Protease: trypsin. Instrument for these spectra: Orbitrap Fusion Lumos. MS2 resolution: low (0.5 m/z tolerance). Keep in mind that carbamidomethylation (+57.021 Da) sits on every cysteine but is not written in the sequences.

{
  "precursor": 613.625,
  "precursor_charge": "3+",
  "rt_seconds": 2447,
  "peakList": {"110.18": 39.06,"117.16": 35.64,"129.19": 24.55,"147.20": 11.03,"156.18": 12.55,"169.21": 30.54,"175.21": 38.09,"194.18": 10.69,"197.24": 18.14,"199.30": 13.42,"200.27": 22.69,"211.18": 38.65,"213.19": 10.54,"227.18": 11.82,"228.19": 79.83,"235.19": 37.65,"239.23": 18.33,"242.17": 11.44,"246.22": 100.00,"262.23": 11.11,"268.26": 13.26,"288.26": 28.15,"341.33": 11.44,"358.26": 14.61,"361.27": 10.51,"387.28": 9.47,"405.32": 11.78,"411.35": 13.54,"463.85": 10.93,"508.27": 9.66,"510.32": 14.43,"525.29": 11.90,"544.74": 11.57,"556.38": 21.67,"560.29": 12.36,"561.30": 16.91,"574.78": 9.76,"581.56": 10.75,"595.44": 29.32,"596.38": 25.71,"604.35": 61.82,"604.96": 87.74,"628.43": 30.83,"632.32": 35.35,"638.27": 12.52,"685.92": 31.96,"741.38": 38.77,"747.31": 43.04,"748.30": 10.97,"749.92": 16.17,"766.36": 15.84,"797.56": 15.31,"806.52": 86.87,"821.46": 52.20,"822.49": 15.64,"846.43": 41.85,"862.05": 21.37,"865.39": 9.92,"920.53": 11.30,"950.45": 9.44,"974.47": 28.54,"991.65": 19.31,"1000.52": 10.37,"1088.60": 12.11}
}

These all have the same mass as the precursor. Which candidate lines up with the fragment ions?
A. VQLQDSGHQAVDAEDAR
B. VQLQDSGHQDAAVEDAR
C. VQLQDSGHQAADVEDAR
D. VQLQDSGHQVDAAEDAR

VQLQDSGHQVDAAEDAR, listed as D. b and y ions matched: 15 for A, 14 for B, 14 for C and 18 for D.

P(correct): 99%
Explained peaks: 110.18 immonium H | 175.21 y_1 | 211.18 b_2-NH3 | 228.19 b_2 | 246.22 y_2 | 341.33 b_3 | 361.27 y_3 | 556.38 y_10++ or a_5 | 561.30 y_5 | 595.44 b_11-H2O++ | 604.35 b_11++ | 628.43 y_12++ | 632.32 y_6 | 685.92 y_13++ | 747.31 y_7 | 748.30 y_7 isotope | 749.92 y_14++ | 797.56 b_15++ or y_15-H2O++ | 806.52 y_15++ | 846.43 y_8 | 865.39 b_8 | 974.47 y_9